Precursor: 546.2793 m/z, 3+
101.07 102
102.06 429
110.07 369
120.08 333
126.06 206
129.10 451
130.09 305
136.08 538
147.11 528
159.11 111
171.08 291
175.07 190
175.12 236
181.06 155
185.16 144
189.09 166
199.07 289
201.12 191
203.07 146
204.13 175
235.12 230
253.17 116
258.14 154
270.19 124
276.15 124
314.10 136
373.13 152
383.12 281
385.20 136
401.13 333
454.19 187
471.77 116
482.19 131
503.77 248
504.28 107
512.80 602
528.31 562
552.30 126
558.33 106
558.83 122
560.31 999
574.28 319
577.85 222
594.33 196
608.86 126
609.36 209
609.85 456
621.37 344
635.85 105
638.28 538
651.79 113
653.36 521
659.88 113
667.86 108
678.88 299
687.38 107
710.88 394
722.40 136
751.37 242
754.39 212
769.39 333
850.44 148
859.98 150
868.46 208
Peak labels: y9++ = 560.31, y9-CH4SO++ = 528.31, y5+ = 638.28, y1+ = 147.11, y11++ = 653.36, y10++ = 609.85, y1-H2O+ = 129.10, a1+ = 102.06, y12++ = 710.88, y11-CH4SO++ = 621.37, b4-H2O+ = 401.13, b7-H2O+ = 769.39, y5-CH4SO+ = 574.28, y1-NH3+ = 130.09, y12-CH4SO++ = 678.88, b2-H2O+ = 199.07, y8++ = 503.77, y6+ = 751.37, y10-CH4SO++ = 577.85, y13++ = 754.39, b8-H2O+ = 868.46, LS internal = 201.12, SD-CO internal = 175.07, a2+ = 189.09, y2-H2O+ = 258.14, y7+ = 850.44, SD internal = 203.07, b7-H2O++ = 385.20, y13-CH4SO++ = 722.40, b3-H2O+ = 314.10, y2+ = 276.15, LR internal = 270.19, y8-CH4SO++ = 471.77, imm. Q = 101.07
Interpretation: ESDSVLRVLSQM[+15.9949]EK (99%)
PTMs: oxidation on M12; Intensity explained: 63%; Bond coverage: 11 of 13; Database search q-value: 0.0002; Species: Mus musculus

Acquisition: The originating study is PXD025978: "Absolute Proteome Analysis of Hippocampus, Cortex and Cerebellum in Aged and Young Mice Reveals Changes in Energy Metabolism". Species sampled: Mus musculus. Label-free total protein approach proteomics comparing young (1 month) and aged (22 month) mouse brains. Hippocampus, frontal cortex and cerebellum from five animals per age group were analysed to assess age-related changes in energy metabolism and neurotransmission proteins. Protease: trypsin. Instrument = Q Exactive HF; fragmentation = HCD.